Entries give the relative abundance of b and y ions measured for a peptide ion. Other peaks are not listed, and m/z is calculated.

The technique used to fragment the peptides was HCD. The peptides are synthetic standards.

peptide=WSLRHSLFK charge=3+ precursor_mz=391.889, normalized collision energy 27
147.113 203 = y1, 247.652 16 = y4++
274.119 8 = b2, 294.181 196 = y2
316.182 8 = y5++, 340.685 21 = b5++
384.201 45 = b6++, 394.232 20 = y6++
407.265 41 = y3, 440.743 23 = b7++
450.774 158 = y7++, 494.290 999 = y8++
494.297 999 = y4, 514.277 73 = b8++
631.356 26 = y5, 680.363 6 = b5
767.395 7 = b6, 787.457 5 = y6
880.479 18 = b7

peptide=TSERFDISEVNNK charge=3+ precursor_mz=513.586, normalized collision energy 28
131.081 28 = y2++, 147.113 139 = y1
189.087 297 = b2, 261.156 100 = y2
345.674 143 = y6++, 368.667 307 = b6++
375.199 267 = y3, 425.209 55 = b7++
468.725 91 = b8++, 474.267 703 = y4
533.246 24 = b9++, 603.310 493 = y5
611.315 79 = y10++, 621.299 72 = b5
675.836 639 = y11++, 690.342 999 = y6
719.352 612 = y12++, 736.326 955 = b6
803.426 72 = y7, 849.410 295 = b7
936.442 57 = b8, 1065.485 46 = b9

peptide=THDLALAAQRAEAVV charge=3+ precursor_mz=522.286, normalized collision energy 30
118.086 386 = y1, 217.155 81 = y2
239.114 269 = b2, 288.192 18 = y3
354.141 144 = b3, 361.695 14 = b7++
397.214 11 = b8++, 467.225 98 = b4
538.262 190 = b5, 574.812 93 = b11++
639.333 519 = b12++, 644.373 14 = y6
651.346 142 = b6, 674.852 999 = b13++
722.383 91 = b7, 724.386 136 = b14++
772.431 27 = y7, 793.420 19 = b8
843.468 29 = y8, 914.505 14 = y9
921.479 14 = b9, 1348.697 23 = b13

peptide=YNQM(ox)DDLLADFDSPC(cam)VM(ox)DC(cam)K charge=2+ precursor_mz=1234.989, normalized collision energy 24
147.113 20 = y1, 278.114 47 = b2
307.143 296 = y2, 406.172 92 = b3
422.170 189 = y3, 553.208 140 = b4
569.206 383 = y4, 668.234 149 = b5
783.261 181 = b6, 828.305 45 = y6
896.345 290 = b7, 925.358 999 = y7
1009.430 430 = b8, 1012.390 687 = y8
1032.407 56 = y17++, 1080.467 295 = b9
1096.436 308 = y18++, 1127.417 387 = y9
1153.458 71 = y19++, 1195.494 300 = b10
1274.485 533 = y10, 1342.562 121 = b11
1389.512 750 = y11, 1457.589 210 = b12
1460.549 965 = y12, 1544.621 195 = b13
1573.633 444 = y13, 1686.717 103 = y14
1801.704 73 = b15, 1801.744 73 = y15
1900.773 24 = b16, 1916.771 66 = y16

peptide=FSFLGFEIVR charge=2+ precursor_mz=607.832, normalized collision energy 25
175.119 37 = y1, 235.108 177 = b2
274.187 37 = y2, 382.176 229 = b3
387.271 39 = y3, 417.248 13 = y7++
490.782 138 = y8++, 495.260 88 = b4
516.314 90 = y4, 552.282 28 = b5
663.382 154 = y5, 699.350 15 = b6
720.404 999 = y6, 828.393 8 = b7
833.488 337 = y7, 941.477 6 = b8
980.556 237 = y8, 1067.588 107 = y9

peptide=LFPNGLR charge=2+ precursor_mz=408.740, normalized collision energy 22
175.119 15 = y1, 261.160 199 = b2
278.664 708 = y5++, 345.224 17 = y3
352.198 55 = y6++, 459.267 32 = y4
556.320 999 = y5

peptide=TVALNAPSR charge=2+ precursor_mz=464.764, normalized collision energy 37
175.119 82 = y1, 201.123 403 = b2
262.151 7 = y2, 272.160 143 = b3
359.204 157 = y3, 430.241 153 = y4
544.284 372 = y5, 657.368 247 = y6
728.405 999 = y7, 827.473 21 = y8

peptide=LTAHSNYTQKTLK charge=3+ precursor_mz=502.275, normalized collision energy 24
147.113 96 = y1, 215.139 156 = b2
260.197 31 = y2, 359.727 37 = y6++
361.245 39 = y3, 394.190 28 = b7++
423.235 33 = b4, 444.714 33 = b8++
489.340 55 = y4, 541.796 152 = y9++
610.325 318 = y10++, 617.398 144 = y5
623.315 44 = b11++, 624.310 35 = b6
645.844 999 = y11++, 679.857 54 = b12++
696.367 694 = y12++, 718.446 90 = y6
787.373 58 = b7, 888.421 18 = b8
1016.480 20 = b9, 1082.584 55 = y9

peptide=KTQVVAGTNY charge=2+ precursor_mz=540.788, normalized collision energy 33
182.081 999 = y1, 230.150 63 = b2
278.676 76 = b5++, 296.124 345 = y2
314.195 115 = b6++, 358.208 115 = b3
393.229 50 = b8++, 454.193 34 = y4
457.277 492 = b4, 525.230 51 = y5
556.345 750 = b5, 624.299 34 = y6
627.382 551 = b6, 684.404 441 = b7
785.452 389 = b8, 899.495 386 = b9

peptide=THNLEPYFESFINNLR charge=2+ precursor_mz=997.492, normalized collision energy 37
175.119 104 = y1, 239.114 999 = b2
353.157 481 = b3, 466.241 105 = b4
516.289 60 = y4, 595.283 68 = b5
776.441 36 = y6, 863.473 103 = y7
992.516 47 = y8, 1131.510 52 = b9
1139.584 62 = y9, 1302.648 46 = y10
1399.700 779 = y11, 1528.743 95 = y12
1641.827 51 = y13, 1755.870 94 = y14

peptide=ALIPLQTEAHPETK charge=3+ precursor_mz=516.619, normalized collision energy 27
147.113 13 = y1, 185.128 243 = b2
248.160 46 = y2, 298.213 62 = b3
341.680 5 = y6++, 377.203 5 = y3
456.725 7 = y8++, 474.256 110 = y4
520.754 54 = y9++, 577.296 61 = y10++
611.315 24 = y5, 625.822 999 = y11++
682.352 233 = y6, 682.364 233 = y12++
811.394 28 = y7, 912.442 86 = y8
1040.501 76 = y9, 1153.585 20 = y10

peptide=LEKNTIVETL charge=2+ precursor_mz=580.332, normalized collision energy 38
132.102 754 = y1, 233.150 999 = y2
243.134 181 = b2, 293.663 26 = b5++
362.192 23 = y3, 371.229 98 = b3
464.261 26 = b8++, 485.272 152 = b4
586.320 282 = b5, 699.404 232 = b6
798.472 50 = b7, 917.530 23 = y8
927.515 22 = b8, 1028.562 20 = b9

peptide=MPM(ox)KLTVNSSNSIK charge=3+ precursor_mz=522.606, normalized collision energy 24
147.113 83 = y1, 359.685 12 = b6++
375.193 35 = y7++, 409.219 42 = b7++
466.241 15 = b8++, 548.304 58 = y5
595.841 19 = y11++, 617.315 46 = b5
635.336 167 = y6, 653.810 47 = b12++
669.358 168 = y12++, 717.885 999 = y13++
749.379 195 = y7, 817.431 14 = b7
848.447 39 = y8, 1062.579 14 = y10

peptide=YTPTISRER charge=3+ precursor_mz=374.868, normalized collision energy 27
175.119 40 = y1, 230.635 1 = y3++
265.118 60 = b2, 274.151 6 = y4++
304.162 5 = y2, 330.693 31 = y5++
381.217 132 = y6++, 429.743 999 = y7++
460.263 1 = y3, 480.267 88 = y8++
547.295 7 = y4, 660.379 7 = y5
761.426 9 = y6